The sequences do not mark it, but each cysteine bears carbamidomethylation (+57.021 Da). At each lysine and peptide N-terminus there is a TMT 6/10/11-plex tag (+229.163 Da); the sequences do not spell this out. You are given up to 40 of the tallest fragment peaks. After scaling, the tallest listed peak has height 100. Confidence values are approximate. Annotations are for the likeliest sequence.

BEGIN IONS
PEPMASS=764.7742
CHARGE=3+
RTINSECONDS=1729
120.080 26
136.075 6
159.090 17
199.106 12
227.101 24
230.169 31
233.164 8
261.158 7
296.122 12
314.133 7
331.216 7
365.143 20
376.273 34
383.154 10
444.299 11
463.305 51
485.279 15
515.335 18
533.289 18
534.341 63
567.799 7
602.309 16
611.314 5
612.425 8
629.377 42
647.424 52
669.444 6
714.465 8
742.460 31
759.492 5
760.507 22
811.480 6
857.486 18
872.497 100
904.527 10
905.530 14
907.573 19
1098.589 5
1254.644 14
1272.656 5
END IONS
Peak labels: none
Call: unidentified
Measured neutral mass: 2291.301 Da

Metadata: The peptides result from digestion with trypsin. Fragmentation was carried out by HCD.